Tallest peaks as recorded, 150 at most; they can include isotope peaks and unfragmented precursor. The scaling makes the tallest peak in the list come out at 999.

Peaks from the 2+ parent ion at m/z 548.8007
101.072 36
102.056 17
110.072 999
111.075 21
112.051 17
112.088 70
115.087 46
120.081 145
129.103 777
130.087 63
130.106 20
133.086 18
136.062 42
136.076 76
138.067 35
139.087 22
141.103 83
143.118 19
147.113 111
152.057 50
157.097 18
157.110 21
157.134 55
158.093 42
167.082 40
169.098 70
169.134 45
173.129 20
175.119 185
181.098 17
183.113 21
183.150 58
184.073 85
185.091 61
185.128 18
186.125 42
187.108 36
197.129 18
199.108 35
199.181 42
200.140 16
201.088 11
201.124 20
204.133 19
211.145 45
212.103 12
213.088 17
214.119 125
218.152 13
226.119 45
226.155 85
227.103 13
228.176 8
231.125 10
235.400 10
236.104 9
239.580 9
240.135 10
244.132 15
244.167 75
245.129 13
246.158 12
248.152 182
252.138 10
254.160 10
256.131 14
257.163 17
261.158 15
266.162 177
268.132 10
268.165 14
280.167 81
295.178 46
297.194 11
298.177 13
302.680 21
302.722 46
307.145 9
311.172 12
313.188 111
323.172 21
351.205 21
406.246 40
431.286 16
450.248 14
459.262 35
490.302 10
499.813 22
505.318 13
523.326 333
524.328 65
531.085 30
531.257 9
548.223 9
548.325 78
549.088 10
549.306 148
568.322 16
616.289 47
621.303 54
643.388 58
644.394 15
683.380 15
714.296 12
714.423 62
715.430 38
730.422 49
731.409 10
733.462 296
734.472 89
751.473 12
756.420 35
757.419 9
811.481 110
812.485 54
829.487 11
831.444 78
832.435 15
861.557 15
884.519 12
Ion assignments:
Imm-H: 110.07
Imm-H isotope: 111.08
y1-H2O: 129.10
y1-NH3: 130.09
y1-H2O isotope: 130.11
y1: 147.11
y2-H2O: 226.16
y2: 244.17
b2-H2O: 248.15
b2: 266.16
y3-H3PO4: 313.19
y8-H3PO4^2+: 431.29
prec-H3PO4^2+: 499.81
y5-H3PO4: 523.33
y5-H3PO4 isotope: 524.33
y5: 621.30
y7-H3PO4: 733.46
y7-H3PO4 isotope: 734.47
y7: 831.44
y8-H3PO4: 861.56
Leading candidate: HKPLPLS[Phospho]PK
Reliability: 99%
Other contenders: n/a
Theoretical neutral mass: 1095.5842 Da
Precursor error: +2.4 ppm
Bond coverage: 4 of 8
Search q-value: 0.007
Protein: BRCT domain-containing protein (NCU02068, V5INV9)
Residues: 304-312
Precursor neutral mass: 1095.587 Da
Residues whose order the peaks leave open: H1-K2, P3-L4, P5-S7

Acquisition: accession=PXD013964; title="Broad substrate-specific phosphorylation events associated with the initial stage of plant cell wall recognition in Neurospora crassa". Organism: Neurospora crassa. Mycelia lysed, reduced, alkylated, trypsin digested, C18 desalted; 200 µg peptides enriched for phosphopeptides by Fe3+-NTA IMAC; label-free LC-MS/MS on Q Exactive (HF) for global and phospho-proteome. Experimental condition: strain: FGSC 2489; genotype: wild type; medium: Vogel's salts, pre-grown on 2% sucrose; treatment: cellobiose; dose: 0.5%; time: 2 minute; extract: IMAC phosphopeptide enrichment. The enzyme used for digestion was trypsin.